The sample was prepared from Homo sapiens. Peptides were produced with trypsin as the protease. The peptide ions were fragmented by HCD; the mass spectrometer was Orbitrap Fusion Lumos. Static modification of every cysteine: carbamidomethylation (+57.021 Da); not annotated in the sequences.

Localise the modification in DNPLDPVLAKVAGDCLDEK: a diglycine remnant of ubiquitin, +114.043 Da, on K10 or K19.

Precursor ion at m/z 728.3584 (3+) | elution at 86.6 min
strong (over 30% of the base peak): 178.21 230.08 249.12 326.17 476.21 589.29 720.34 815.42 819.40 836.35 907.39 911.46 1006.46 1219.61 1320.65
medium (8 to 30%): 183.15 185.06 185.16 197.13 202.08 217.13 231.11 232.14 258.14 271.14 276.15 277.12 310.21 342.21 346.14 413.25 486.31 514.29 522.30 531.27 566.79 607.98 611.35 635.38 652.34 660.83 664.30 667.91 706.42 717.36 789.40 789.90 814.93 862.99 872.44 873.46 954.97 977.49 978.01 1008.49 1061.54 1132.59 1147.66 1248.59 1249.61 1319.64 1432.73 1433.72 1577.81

Take y7 at 836.35, y8 at 907.39 and y9 at 1006.46: this evidence fits K10 and not K19. K10 bears the modification, and the peptide is DNPLDPVLAK(gg)VAGDCLDEK.

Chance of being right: 0.99
Fragment annotation: 276.15 is y2, 664.30 is y5, 836.35 is y7, 907.39 is y8, 1006.46 is y9, 1248.59 is y10, 1319.64 is y11, 1432.73 is y12, 814.93 is y14++, 872.44 is y15++, 977.49 is y17++, 230.08 is b2, 258.14 is y2-H2O, 202.08 is a2, 310.21 is internal-PVL, 326.17 is internal-PLD, 413.25 is internal-AK(gg)V, 522.30 is internal-PLDPV, 635.38 is internal-PLDPVL, 815.42 is y14++ iso1, 1433.72 is y12 iso1